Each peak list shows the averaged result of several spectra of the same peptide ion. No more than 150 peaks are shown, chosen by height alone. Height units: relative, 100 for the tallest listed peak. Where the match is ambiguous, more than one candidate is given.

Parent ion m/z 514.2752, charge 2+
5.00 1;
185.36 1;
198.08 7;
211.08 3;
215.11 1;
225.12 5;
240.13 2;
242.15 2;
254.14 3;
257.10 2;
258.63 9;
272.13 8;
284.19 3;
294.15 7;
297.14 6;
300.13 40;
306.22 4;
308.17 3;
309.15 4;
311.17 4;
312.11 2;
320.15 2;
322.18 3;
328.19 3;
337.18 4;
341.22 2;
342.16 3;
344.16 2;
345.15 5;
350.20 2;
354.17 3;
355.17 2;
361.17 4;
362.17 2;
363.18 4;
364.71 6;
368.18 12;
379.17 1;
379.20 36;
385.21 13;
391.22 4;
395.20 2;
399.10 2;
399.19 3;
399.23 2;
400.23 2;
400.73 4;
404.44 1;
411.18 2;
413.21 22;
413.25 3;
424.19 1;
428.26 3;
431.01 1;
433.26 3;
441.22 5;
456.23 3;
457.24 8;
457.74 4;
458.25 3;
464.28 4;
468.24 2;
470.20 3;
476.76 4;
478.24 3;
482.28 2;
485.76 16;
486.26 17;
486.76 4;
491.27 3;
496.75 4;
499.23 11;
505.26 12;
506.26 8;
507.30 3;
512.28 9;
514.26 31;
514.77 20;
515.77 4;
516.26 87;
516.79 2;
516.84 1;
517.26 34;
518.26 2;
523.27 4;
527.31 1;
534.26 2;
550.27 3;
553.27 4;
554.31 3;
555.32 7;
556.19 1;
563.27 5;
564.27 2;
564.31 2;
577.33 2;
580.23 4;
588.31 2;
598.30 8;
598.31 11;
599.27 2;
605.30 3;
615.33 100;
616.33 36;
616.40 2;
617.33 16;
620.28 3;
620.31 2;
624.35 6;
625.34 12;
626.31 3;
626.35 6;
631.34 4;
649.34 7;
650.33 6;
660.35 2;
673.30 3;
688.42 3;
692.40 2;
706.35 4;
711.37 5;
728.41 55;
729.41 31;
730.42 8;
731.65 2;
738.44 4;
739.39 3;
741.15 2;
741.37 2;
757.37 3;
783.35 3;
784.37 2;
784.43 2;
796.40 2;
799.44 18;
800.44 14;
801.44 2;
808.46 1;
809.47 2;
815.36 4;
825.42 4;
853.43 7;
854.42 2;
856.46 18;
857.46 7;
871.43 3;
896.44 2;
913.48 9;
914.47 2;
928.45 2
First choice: GGGGAIVHGFR (firm)
Elemental formula: C45H70N16O12 | Matched intensity: 71%
What each peak is:
615.33: y5
516.26: y4
728.41: y6
300.13: b5
379.20: y3
616.33: y5 iso1
517.26: y4 iso1
729.41: y6 iso1
514.26: precursor²⁺
413.21: b6
514.77: precursor²⁺ iso1
856.46: y8
799.44: y7
486.26: y10²⁺ iso1
617.33: y5 iso2
485.76: y10²⁺
800.44: y7 iso1
385.21: a6
505.26: precursor-H2O²⁺
499.23: y4-NH3
598.31: y5-NH3
512.28: b7
913.48: y9
457.24: y9²⁺
272.13: a5
730.42: y6 iso2
857.46: y8 iso1
649.34: b8
294.15: int(VHG)
853.43: b10
364.71: y6²⁺
650.33: b8 iso1
441.22: int(VHGF)
711.37: y6-NH3
457.74: y9²⁺ iso1
706.35: b9
825.42: a10
486.76: y10²⁺ iso2
308.17: y5²⁺
342.16: int(HGF)
211.08: b4-H2O
322.18: y2
284.19: int(AIV)
801.44: y7 iso2
518.26: y4 iso2
242.15: int(GAI)
362.17: y3-NH3
400.23: y7²⁺
896.44: y9-NH3
395.20: b6-H2O
914.47: y9 iso1

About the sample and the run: Species of origin: Zea mays. Which fragmentation method? CID.